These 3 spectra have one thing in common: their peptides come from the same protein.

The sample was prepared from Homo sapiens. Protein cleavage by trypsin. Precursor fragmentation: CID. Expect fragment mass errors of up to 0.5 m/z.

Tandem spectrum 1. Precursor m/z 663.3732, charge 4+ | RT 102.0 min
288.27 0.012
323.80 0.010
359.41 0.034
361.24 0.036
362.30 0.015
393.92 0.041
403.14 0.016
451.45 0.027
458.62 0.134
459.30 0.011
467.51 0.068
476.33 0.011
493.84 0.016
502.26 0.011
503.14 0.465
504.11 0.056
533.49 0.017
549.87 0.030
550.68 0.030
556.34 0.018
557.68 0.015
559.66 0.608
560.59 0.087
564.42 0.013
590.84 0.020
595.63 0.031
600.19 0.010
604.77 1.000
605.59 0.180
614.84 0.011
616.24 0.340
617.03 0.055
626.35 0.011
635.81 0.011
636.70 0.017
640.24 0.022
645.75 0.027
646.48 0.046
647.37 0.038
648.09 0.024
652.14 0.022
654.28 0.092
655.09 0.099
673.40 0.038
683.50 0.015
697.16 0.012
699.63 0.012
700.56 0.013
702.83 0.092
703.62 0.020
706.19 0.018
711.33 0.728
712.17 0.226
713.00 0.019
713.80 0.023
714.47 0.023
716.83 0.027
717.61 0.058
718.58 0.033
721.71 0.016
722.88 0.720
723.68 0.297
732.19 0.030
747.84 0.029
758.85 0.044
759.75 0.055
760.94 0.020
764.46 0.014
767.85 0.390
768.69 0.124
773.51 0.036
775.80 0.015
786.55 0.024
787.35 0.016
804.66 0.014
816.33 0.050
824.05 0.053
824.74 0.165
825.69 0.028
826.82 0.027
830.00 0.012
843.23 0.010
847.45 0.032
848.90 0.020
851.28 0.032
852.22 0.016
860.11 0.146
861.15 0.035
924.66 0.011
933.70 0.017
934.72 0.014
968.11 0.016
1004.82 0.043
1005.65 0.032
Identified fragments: y2 +WR at 361.24, y7++ at 604.77, y8++ +V at 654.28, y9++ +N at 711.33, y10++ +L at 767.85, y11++ +I at 824.05, b3 +[TMTpro]-EVL at 646.48, b4 +A at 717.61, b9++ at 616.24, b11++ +NV at 722.88, b5-H2O at 786.55, b4 isotope at 718.58
Call: [TMTpro]-EVLASEAILNVPDK[TMTpro]SDWR
Estimated confidence: 99%

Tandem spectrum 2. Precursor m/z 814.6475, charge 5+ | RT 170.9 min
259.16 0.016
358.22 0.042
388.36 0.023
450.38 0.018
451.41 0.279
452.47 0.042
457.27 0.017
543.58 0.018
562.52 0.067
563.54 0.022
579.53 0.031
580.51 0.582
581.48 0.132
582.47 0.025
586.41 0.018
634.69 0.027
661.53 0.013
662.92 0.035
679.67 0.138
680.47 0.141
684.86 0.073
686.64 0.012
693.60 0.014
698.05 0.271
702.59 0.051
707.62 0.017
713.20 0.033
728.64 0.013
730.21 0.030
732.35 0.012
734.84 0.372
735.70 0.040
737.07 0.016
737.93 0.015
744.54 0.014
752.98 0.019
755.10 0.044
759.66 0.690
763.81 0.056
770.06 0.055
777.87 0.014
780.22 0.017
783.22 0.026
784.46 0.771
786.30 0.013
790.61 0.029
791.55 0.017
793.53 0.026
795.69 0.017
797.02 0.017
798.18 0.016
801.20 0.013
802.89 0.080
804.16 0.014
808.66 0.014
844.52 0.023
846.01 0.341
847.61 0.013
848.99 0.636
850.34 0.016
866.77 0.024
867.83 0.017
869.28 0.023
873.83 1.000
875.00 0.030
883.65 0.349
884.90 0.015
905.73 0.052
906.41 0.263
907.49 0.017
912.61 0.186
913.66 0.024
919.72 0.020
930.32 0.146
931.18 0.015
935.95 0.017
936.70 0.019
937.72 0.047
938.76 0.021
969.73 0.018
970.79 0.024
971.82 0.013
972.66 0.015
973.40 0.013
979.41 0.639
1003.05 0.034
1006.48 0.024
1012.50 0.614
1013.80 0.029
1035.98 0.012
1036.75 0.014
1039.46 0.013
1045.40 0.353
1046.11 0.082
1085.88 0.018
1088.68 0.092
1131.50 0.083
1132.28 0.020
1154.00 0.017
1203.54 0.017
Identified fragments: y1 +K[TMTpro] at 451.41, y2 +E at 580.51, y3 +V at 679.67, y5 +EE at 937.72, b11++ at 713.20, b22+++ at 883.65, b23+++ +S at 912.61, b27+++ at 1045.40, y2-H2O at 562.52, y4-H2O at 790.61, b15-H2O++ or b23-H2O+++ at 906.41, b24-H2O+++ or b24-NH3+++ at 930.32, y1 isotope at 452.47, y2 isotope at 581.48, y4-H2O isotope at 791.55, y5 isotope at 938.76
Call: [TMTpro]-GGLSDDHVLILPIGHYQSVVELSAEVVEEVEK[TMTpro]
Estimated confidence: 99%

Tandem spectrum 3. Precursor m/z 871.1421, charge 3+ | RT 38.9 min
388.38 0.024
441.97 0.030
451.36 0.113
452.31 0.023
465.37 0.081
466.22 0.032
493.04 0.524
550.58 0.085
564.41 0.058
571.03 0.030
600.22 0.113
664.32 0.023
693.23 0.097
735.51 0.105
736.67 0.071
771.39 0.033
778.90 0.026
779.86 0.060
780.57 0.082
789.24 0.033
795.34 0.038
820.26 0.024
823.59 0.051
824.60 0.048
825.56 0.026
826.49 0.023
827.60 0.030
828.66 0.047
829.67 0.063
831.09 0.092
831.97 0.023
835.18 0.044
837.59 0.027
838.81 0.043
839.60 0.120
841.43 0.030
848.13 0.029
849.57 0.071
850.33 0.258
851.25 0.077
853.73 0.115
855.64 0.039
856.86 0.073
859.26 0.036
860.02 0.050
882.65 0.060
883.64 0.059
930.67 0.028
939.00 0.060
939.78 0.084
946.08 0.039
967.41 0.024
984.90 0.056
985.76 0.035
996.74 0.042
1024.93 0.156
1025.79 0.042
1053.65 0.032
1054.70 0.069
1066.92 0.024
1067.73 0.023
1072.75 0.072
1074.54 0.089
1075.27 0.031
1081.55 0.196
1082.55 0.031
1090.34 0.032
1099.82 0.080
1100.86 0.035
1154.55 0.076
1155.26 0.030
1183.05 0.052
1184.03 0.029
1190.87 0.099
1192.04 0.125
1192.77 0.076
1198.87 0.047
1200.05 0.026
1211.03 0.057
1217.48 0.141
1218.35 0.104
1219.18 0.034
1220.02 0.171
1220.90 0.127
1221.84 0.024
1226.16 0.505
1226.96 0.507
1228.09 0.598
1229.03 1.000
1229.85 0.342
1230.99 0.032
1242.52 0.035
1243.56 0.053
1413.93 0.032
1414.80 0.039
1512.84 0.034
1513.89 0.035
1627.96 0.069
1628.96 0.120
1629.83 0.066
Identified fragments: y1 +K[TMTpro] at 451.36, y3++ +TK[TMTpro] at 493.04, y4 +D at 1099.82, y4++ at 550.58, y5 +V at 1198.87, y5++ at 600.22, y7++ +GE at 693.23, y12++ at 939.00, y14++ +GN at 1024.93, y15++ +V at 1074.54, b1 +[TMTpro]-C[Carbamidomethyl] at 465.37, b2 +V at 564.41, b4 +GN at 735.51, b7 +FGN at 1053.65, b12 at 1512.84, y1 isotope at 452.31, b1 isotope at 466.22, y4 isotope at 1100.86, y5 isotope at 1200.05, b12 isotope at 1513.89
Call: [TMTpro]-C[Carbamidomethyl]VGNFGNSSGEVDTK[TMTpro]K[TMTpro]
Estimated confidence: 99%

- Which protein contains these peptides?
  CWF19-like protein 1 (CWF19L1, Q69YN2).

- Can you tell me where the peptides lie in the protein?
  CVGNFGNSSGEVDTKK (160-175), GGLSDDHVLILPIGHYQSVVELSAEVVEEVEK (356-387), EVLASEAILNVPDKSDWR (492-509).

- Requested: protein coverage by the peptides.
  66 of 538 residues, which is 12%.